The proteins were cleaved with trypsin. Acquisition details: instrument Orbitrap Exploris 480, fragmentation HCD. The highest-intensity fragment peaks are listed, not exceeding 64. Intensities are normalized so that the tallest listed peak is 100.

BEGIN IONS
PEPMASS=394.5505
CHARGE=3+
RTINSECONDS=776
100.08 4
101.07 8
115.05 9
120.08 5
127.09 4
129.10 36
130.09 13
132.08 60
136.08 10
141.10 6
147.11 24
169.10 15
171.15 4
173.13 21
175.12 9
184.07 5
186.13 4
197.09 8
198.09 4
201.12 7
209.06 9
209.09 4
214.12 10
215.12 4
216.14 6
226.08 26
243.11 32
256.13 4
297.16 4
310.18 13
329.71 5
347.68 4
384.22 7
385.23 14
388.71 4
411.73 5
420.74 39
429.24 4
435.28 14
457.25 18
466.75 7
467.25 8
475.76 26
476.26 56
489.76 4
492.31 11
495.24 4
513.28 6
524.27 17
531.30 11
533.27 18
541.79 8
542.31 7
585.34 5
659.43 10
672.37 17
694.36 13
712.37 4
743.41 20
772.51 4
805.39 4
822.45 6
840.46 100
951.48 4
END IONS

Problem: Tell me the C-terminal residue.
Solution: K, lysine.

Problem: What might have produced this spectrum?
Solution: VNQPASKFYK
Confidence: 99%

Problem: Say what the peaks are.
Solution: immonium Q at 101.07, immonium F at 120.08, y1-H2O at 129.10, y1-NH3 at 130.09, immonium Y at 136.08, PA-CO internal at 141.10, y1 at 147.11, PA internal at 169.10, a2 at 186.13, b2-NH3 at 197.09, b2 at 214.12, NQ-CO internal at 215.12, SK internal at 216.14, NQ internal at 243.11, PAS internal at 256.13, QPA internal at 297.16, y2 at 310.18, PASK internal at 384.22, y7-H2O^2 at 411.73, y7^2 at 420.74, y3 at 457.25, y8-H2O^2 at 475.76, y8-NH3^2 at 476.26, PASKF internal at 531.30, y9-NH3^2 at 533.27, y9^2 at 541.79, y4 at 585.34, y5 at 672.37, PASKFY internal at 694.36, y6 at 743.41, y7 at 840.46

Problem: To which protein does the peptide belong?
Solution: Dissimilatory-type sulfite reductase subunit alpha (dsrA, A0A6N7IRH1, Desulfofundulus thermobenzoicus), residues 137 to 146 (shared; other genes: 1).